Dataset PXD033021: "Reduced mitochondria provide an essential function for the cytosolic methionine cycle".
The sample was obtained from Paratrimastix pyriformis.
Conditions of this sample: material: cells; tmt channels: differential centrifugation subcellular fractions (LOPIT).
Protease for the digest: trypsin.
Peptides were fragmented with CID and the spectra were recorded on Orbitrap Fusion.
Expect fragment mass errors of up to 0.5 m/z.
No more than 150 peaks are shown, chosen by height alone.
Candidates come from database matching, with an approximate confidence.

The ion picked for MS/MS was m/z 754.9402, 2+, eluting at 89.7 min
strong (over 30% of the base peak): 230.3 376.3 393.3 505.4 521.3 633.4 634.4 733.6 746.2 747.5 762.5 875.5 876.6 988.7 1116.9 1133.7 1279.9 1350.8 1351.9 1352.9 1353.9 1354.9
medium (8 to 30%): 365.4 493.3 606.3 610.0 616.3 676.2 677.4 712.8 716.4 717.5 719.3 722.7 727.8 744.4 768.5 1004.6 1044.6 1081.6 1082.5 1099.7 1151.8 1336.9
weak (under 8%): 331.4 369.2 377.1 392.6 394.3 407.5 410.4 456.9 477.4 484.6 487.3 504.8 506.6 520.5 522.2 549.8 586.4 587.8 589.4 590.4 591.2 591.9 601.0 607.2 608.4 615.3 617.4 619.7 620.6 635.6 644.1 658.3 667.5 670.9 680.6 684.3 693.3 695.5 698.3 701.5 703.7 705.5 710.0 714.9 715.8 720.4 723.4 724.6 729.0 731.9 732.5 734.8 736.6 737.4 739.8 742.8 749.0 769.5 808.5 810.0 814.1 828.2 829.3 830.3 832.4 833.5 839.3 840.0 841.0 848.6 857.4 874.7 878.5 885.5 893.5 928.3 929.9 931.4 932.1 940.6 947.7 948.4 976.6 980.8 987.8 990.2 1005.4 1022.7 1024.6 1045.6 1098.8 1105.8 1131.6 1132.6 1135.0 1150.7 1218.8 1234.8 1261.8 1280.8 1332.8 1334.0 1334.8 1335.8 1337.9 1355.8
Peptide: (+229.16)-YQLLEQEK(+229.16) - 99%
Mods: a TMT 6/10/11-plex tag on the N-terminus and a TMT 6/10/11-plex tag on K8 | Chemical formula: C63[13C]8H115N13[15N]2O20 | Theoretical neutral mass: 1507.8652 Da | Mass error: +0.4 ppm | Cleavages seen: 7 of 7 | Protein's organism: Paratrimastix pyriformis | Neutral mass: 1507.866 Da
Annotated peaks: 365.4 [a1]; 376.3 [y1]; 393.3 [b1]; 394.3 [b1 M+1]; 487.3 [y2-H2O]; 493.3 [a2]; 505.4 [y2]; 521.3 [b2]; 522.2 [b2 M+1]; 606.3 [a3]; 616.3 [b3-H2O or y3-NH3]; 633.4 [y3]; 634.4 [b3]; 746.2 [p-H2O^2]; 747.5 [b4]; 762.5 [y4]; 875.5 [y5]; 876.6 [b5]; 988.7 [y6]; 1004.6 [b6]; 1099.7 [y7-NH3]; 1133.7 [b7]